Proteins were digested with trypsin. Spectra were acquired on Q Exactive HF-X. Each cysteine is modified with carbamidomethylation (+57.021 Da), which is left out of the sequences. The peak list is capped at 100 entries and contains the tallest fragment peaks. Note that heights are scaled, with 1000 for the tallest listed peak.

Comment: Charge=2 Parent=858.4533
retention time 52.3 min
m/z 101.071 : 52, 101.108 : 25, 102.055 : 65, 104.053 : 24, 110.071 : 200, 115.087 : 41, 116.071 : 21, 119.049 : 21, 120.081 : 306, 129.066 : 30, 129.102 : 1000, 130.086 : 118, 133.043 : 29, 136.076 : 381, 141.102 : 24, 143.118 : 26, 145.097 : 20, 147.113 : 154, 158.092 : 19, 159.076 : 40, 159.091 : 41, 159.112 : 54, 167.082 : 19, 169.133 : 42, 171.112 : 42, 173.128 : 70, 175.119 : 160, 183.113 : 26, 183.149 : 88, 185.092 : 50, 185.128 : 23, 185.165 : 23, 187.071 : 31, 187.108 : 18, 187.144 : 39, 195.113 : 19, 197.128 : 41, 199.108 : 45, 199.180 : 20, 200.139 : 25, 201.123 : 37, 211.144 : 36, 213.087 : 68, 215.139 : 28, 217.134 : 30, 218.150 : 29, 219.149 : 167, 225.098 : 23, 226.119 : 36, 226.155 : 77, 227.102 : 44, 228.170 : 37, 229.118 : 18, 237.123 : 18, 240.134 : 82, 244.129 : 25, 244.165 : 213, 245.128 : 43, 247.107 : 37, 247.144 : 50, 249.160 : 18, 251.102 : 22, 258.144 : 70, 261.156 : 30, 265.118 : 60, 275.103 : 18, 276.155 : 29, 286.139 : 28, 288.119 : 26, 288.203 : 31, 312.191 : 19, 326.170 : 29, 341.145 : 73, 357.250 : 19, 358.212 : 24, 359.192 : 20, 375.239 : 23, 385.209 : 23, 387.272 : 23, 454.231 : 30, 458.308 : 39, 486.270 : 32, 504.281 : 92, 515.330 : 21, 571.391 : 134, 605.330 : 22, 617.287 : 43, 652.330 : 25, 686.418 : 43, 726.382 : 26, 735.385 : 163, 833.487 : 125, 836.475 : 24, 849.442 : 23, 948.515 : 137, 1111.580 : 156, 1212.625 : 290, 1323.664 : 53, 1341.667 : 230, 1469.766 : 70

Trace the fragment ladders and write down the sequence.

The precursor sits at m/z 858.4533 with charge 2+, so the neutral mass is 1714.892 Da.

Stepping through the y ions from the C-terminus, beginning from water plus a proton (19.018):
y1 175.119: +156.101 = R
y2 288.203: +113.084 = L/I
y3 387.272: +99.069 = V
y4 458.308: +71.036 = A
y5 571.391: +113.083 = L/I
y6 686.418: +115.027 = D
y7 833.487: +147.069 = F
y8 948.515: +115.028 = D
y9 1111.580: +163.065 = Y
y10 1212.625: +101.045 = T
y11 1341.667: +129.042 = E
y12 1469.766: +128.099 = K
MH+ minus the last y ion: 246.13 = tentatively F + V, order unknown

b ladder as read from the N-terminus, with a proton (1.007) as the base:
b2 247.144: +246.137 = tentatively F + V, order unknown
b3 375.239: +128.095 = K
b4 504.281: +129.042 = E
b5 605.330: +101.049 = T

The steps fix [gap 246.137]KETYDFDLAVLR, where a mass stands for residues that they leave open. L stands for leucine or isoleucine, which have the same mass.

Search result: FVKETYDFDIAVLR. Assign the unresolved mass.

Gap 246.137 -> FV (246.137)
Its calculated mass is 1714.893 Da, and the precursor gives 1714.892.

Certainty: 99%
Ions assigned: 136.076: imm. Y; 120.081: imm. F; 1212.625: y10; 1341.667: y11; 219.149: a2; 735.385: y12++; 175.119: y1; 1111.580: y9; 948.515: y8; 571.391: y5; 833.487: y7; 504.281: b4; 240.134: internal KE-H2O; 258.144: internal KE; 1469.766: y12; 102.055: imm. E; 265.118: internal TY; 1323.664: y11-H2O; 247.144: b2; 686.418: y6; 171.112: internal AV; 458.308: y4; 247.107: internal TY-H2O; 228.170: internal VK; 201.123: internal DI-CO; 486.270: b4-H2O; 288.203: y2; 726.382: y12-H2O++; 143.118: internal AV-CO; 101.108: imm. K; 358.212: b3-NH3; 185.128: internal IA; 849.442: precursor-H2O++; 375.239: b3; 387.272: y3; 605.330: b5; 359.192: internal KET; 158.092: y1-NH3; 229.118: internal DI; 237.123: internal TY-CO